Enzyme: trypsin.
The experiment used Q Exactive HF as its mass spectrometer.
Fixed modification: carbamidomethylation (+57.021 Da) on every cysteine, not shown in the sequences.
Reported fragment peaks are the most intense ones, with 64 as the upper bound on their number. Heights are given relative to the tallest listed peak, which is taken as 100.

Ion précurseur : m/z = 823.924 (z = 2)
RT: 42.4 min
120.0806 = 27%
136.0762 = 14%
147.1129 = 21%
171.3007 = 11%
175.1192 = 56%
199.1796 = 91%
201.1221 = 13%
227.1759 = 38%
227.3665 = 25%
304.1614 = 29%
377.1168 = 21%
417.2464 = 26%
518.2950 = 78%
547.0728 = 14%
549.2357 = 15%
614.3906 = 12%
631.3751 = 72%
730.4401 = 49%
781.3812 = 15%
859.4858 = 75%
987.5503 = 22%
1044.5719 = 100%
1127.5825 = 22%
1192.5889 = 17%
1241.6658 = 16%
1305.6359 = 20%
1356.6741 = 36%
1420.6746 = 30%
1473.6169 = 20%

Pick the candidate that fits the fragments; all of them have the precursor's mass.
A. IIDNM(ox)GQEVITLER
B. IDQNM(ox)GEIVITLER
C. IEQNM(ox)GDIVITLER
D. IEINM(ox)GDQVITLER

IIDNM(ox)GQEVITLER, candidate A. The b and y ions that match come to 12 for A, 6 for B, 6 for C and 6 for D.

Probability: 0.99
Peak annotations:
175.1192: y1
199.1796: a2
227.1759: b2
304.1614: y2
417.2464: y3
518.2950: y4
631.3751: y5
730.4401: y6
859.4858: y7
987.5503: y8
1044.5719: y9
1305.6359: y11
1356.6741: y12-CH4SO
1420.6746: y12